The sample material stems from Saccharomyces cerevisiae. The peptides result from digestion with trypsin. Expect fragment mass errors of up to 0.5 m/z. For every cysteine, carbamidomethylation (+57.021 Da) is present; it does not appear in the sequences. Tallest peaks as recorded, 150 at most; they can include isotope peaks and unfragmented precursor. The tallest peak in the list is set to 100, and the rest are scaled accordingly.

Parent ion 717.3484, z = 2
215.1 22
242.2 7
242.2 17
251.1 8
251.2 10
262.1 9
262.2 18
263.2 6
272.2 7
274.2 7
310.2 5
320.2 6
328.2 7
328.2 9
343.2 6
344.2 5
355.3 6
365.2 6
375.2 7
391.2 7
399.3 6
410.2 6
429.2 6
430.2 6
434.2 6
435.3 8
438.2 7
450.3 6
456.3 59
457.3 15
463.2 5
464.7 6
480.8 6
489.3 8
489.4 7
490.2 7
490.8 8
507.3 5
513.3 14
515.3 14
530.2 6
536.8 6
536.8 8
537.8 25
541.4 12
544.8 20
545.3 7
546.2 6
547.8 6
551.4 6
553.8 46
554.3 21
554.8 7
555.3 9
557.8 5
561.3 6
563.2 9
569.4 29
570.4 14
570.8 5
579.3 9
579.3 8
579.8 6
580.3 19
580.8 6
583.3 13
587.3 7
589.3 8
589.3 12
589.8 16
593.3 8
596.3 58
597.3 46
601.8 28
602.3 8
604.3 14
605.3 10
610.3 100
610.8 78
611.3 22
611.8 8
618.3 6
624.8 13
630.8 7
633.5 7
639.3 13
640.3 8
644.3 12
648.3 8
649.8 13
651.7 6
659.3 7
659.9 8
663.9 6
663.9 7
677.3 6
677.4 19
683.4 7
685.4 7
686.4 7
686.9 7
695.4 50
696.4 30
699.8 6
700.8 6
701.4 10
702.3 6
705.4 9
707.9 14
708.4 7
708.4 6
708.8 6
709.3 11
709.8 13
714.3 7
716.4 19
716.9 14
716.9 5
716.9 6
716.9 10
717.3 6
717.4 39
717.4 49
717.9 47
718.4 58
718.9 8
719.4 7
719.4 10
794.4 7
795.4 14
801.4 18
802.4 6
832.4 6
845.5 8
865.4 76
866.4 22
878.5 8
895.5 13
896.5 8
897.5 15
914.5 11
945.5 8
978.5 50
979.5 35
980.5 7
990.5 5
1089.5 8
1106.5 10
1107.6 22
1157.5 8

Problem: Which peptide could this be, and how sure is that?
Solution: DVIQIM(ox)NDNIDK
Match confidence: 99%
Also possible: nothing close

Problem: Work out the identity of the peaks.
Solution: 215.1 (b2), 262.2 (y2), 310.2 (b3-H2O), 328.2 (b3), 375.2 (y3), 438.2 (b4-H2O), 456.3 (b4), 457.3 (b4 13C), 489.3 (y4), 541.4 (a5), 551.4 (b5-H2O), 553.8 (y9++), 569.4 (b5), 570.4 (b5 13C), 587.3 (y5-NH3), 604.3 (y5), 610.3 (y10++), 701.4 (y6-NH3), 865.4 (y7), 866.4 (y7 13C), 945.5 (b8), 978.5 (y8), 979.5 (y8 13C), 1089.5 (y9-NH3), 1106.5 (y9)

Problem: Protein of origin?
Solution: Vacuolar v-SNARE NYV1 (NYV1, Q12255), residues 177 to 188.

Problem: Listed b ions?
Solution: b2, b3, b4, b5 and b8.

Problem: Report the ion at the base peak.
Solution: m/z 610.3 is assigned as y10++, that is, the last 10 residues (IQIMNDNIDK), charge 2+.

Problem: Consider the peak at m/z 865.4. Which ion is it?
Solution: The peak at m/z 865.4 is assigned to y7, which represents the last 7 residues (MNDNIDK), charge 1+.